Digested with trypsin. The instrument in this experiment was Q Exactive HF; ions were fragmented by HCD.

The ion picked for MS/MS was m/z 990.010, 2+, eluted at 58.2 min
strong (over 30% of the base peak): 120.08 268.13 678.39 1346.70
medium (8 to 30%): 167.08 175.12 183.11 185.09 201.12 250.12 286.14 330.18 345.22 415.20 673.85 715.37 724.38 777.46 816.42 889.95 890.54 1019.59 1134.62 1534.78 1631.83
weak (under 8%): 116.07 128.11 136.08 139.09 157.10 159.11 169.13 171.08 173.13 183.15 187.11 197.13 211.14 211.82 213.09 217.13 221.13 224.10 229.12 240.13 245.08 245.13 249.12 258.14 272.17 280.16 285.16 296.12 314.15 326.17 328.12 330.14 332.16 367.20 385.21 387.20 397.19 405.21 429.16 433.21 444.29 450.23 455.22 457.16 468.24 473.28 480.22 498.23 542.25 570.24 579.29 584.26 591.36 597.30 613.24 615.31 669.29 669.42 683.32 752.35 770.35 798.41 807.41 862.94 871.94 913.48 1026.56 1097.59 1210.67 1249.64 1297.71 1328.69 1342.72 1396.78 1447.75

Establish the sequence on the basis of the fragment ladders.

Precursor record: m/z 990.010 | charge 2+ | neutral mass 1978.005 Da.

y-ion ladder, read starting at the C-terminus, from H2O plus a proton (19.018):
y1 175.12: +156.10 = R
y3 345.22: +170.10 = a mass that would fit A + V, or G + L/I
y4 444.29: +99.07 = V
y5 591.36: +147.07 = F
y6 678.39: +87.03 = S
y7 777.46: +99.07 = V
y8 890.54: +113.08 = L/I
y9 1019.59: +129.05 = E
y10 1134.62: +115.03 = D
y11 1249.64: +115.02 = D
y12 1346.70: +97.06 = P
y13 1447.75: +101.05 = T
y14 1534.78: +87.03 = S
y15 1631.83: +97.05 = P
MH+ - last y ion: 347.18 = a stretch that the mass alone does not identify

Putting the steps together: {347.18}PSTPDDELVSFV{170.10}R. This is not a full sequence. L = Leu or Ile.

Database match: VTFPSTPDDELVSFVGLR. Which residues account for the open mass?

VTF accounts for the 347.18 gap (calc. 347.185).
GL accounts for the 170.10 gap (calc. 170.106).
Whole peptide: calculated 1978.005 Da, measured 1978.005.

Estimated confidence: 99%
Peak labels: [(1346.70, "y(12)"), (120.08, "immonium F"), (268.13, "int(PST-H2O)"), (678.39, "y(6)"), (816.42, "y(15)++"), (330.18, "b(3)-H2O"), (777.46, "y(7)"), (167.08, "int(PS-H2O)"), (1631.83, "y(15)"), (183.11, "b(2)-H2O"), (1019.59, "y(9)"), (1134.62, "y(10)"), (286.14, "int(PST)"), (345.22, "y(3)"), (673.85, "y(12)++"), (201.12, "b(2)"), (185.09, "int(PS)"), (1534.78, "y(14)"), (175.12, "y(1)"), (889.95, "y(16)++"), (890.54, "y(8)"), (715.37, "y(13)-H2O++"), (724.38, "y(13)++"), (245.13, "int(FP)"), (1249.64, "y(11)"), (591.36, "y(5)"), (1447.75, "y(13)"), (217.13, "int(FP-CO)"), (173.13, "a(2)"), (444.29, "y(4)"), (570.24, "int(PDDEL)"), (457.16, "int(PDDE)"), (332.16, "int(FPS)"), (157.10, "int(VG)"), (615.31, "b(6)-H2O"), (433.21, "int(TFPS)"), (328.12, "int(PDD)"), (314.15, "int(FPS-H2O)"), (221.13, "int(TF-CO)"), (213.09, "int(PD)"), (429.16, "int(TPDD)"), (249.12, "int(TF)"), (187.11, "int(VS)"), (807.41, "y(15)-H2O++"), (159.11, "int(VS-CO)"), (1328.69, "y(12)-H2O"), (245.08, "int(DE)")]